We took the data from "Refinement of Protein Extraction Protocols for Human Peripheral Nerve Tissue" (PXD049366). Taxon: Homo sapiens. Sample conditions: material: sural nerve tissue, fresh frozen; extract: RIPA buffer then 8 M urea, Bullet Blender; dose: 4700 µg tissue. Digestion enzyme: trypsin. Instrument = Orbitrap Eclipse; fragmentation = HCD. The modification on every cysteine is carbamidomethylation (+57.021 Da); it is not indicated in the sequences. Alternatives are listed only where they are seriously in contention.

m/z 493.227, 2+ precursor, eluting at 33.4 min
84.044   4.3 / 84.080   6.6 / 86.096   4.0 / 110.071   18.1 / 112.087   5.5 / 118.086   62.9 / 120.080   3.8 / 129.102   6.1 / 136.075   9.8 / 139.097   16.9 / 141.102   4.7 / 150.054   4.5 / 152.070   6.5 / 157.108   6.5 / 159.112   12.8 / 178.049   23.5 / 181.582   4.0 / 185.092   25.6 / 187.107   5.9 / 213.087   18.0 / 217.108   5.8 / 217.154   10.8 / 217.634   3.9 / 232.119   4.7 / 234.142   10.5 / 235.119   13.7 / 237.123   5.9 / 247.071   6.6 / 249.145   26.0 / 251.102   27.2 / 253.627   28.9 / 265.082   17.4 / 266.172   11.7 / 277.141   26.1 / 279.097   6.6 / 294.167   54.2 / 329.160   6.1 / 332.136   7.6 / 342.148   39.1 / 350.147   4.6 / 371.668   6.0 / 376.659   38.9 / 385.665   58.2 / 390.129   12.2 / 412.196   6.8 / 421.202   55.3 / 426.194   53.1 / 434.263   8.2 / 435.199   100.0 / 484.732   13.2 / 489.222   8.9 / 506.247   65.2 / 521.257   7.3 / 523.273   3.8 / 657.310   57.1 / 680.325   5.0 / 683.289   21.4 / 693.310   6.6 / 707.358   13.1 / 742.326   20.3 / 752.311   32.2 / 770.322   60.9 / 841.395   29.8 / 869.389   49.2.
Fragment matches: none made
Rank 1: unknown
Measured neutral mass: 984.439 Da